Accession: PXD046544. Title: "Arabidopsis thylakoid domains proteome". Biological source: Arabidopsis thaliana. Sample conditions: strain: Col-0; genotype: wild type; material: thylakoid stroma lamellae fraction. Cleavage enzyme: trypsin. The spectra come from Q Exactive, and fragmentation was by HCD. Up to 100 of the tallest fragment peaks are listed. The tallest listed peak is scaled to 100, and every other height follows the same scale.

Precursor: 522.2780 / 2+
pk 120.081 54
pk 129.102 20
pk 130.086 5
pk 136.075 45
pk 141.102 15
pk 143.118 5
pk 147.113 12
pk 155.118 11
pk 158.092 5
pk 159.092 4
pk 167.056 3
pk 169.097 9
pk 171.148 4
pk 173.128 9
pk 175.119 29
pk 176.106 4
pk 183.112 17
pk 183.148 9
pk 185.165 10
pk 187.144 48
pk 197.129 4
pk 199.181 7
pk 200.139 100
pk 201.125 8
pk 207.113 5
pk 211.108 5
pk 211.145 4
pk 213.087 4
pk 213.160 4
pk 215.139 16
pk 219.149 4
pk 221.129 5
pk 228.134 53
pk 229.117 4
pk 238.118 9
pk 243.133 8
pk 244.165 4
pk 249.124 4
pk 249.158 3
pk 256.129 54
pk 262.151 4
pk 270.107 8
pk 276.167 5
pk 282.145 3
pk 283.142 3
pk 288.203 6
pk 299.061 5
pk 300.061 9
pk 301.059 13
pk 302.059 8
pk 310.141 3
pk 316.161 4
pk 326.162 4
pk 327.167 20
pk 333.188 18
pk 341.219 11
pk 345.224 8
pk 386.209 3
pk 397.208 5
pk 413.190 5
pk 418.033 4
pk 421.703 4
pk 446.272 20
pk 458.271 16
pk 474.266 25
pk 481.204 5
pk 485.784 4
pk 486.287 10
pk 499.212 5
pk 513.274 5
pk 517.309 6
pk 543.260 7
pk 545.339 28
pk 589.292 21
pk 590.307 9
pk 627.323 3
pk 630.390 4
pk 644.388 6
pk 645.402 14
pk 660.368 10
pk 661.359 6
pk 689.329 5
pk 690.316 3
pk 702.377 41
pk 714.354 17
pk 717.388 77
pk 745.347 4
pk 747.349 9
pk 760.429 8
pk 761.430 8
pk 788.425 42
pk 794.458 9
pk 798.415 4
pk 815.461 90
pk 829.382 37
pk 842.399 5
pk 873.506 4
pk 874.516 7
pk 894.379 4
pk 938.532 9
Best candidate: (fo)-NLAGDVIGTR (80%) or anything else (20%)
Neutral mass: 1042.541 Da
Fragment matches:
158.09 → y1-17
175.12 → y1
228.13 → a2
238.12 → b2-18
256.13 → b2
276.17 → y2
310.14 → b3-17
316.16 → y3-17
327.17 → b3
333.19 → y3
446.27 → y4
481.20 → b5-18
499.21 → b5
513.27 → precursor-18(2+)
545.34 → y5
660.37 → y6
717.39 → y7
788.43 → y8